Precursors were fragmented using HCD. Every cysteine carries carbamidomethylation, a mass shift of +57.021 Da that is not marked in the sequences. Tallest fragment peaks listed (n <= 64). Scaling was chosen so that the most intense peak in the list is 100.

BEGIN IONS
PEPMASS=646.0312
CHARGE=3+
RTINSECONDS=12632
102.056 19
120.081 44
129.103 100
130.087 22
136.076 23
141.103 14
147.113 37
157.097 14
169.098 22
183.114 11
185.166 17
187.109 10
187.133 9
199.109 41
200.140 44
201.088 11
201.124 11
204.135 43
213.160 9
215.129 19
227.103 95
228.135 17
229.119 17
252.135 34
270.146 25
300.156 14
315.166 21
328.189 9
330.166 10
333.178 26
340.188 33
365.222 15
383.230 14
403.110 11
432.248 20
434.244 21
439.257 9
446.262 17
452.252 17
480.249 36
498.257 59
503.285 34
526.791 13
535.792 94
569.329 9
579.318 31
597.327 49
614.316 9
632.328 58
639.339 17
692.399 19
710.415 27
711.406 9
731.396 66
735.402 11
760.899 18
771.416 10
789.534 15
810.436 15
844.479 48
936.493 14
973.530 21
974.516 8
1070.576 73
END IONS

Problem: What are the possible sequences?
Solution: {"GVPATIDVLPEIVEAVEGK": "99%"}

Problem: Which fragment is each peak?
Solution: immonium E (102.056), a_2 (129.103), y_1-NH3 (130.087), internal PA-CO (141.103), y_1 (147.113), b_2 (157.097), internal PA (169.098), internal VL-CO (185.166), y_2-NH3 (187.109), internal PE-CO (199.109), internal EA (201.088), internal ID-CO (201.124), y_2 (204.135), internal VL (213.160), internal PE (227.103), internal ID (229.119), internal PAT-H2O (252.135), internal PAT (270.146), internal VEA (300.156), y_3-H2O (315.166), internal IDV (328.189), internal TID (330.166), y_3 (333.178), internal LPE (340.188), internal PATI (383.230), y_4 (432.248), internal VLPE (439.257), internal PATID (498.257), y_5 (503.285), y_10-H2O++ (526.791), y_10++ (535.792), internal PATIDV (597.327), y_6-H2O (614.316), y_6 (632.328), internal PEIVEA (639.339), y_7 (731.396), b_8-H2O (735.402), y_8 (844.479), y_9 (973.530), y_10 (1070.576)

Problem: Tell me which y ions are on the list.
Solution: y1, y2, y3, y4, y5, y6, y7, y8, y9 and y10.

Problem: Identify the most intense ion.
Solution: Ion: a_2. m/z: 129.103. Corresponds to the first 2 residues (GV), charge 1+, minus CO.

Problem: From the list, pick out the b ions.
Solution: b2.

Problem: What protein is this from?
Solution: 2-Hydroxyacid oxidase 1 (HAO1, Q9UJM8), residues 267 to 285.